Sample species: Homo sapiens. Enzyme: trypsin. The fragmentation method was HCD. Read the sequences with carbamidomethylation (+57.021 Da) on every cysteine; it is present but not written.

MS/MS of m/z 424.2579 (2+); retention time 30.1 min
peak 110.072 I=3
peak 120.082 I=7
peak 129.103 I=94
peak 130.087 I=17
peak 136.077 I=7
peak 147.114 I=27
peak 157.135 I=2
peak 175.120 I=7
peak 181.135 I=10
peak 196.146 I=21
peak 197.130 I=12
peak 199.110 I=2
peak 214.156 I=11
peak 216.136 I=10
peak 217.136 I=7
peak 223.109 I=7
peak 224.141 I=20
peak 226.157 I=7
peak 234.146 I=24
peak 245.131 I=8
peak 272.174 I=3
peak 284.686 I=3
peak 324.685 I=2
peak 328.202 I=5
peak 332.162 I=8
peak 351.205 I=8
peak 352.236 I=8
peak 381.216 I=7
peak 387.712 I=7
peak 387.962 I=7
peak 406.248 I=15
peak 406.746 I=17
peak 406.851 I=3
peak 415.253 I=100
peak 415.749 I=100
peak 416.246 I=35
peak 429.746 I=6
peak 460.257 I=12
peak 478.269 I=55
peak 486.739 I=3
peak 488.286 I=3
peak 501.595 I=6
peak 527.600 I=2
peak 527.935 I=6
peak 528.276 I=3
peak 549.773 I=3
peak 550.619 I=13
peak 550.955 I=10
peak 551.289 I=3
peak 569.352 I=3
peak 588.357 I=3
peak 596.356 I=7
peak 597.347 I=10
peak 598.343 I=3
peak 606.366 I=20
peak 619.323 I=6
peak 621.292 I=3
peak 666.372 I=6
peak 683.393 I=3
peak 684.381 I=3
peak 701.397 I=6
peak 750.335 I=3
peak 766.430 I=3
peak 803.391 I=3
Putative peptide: QLKPFSK - very high
Modified residues: none
Monoisotopic mass: 846.4963 Da
Precursor mass error: +5.8 ppm
Matched intensity: 69%
Bond coverage: 5 of 6
Order taken from the database: Q1-L2
Peak identities: y1 (147.114), y2 (234.146), y3 (381.216), y4 (478.269), y5 (606.366), b6 (701.397), b6^2 (351.205), y1-H2O (129.103), y1-NH3 (130.087), y2-H2O (216.136), y4-H2O (460.257), y5-H2O (588.357), b2-H2O (224.141), b3-H2O (352.236), b5-H2O (596.356), b5-NH3 (597.347), b6-H2O (683.393), b6-NH3 (684.381), a2 (214.156), precursor-H2O^2 (415.253), precursor-NH3^2 (415.749), int(PF-CO) (217.136), int(KP) (226.157), int(PF) (245.131), int(PFS) (332.162), imm. F (120.082)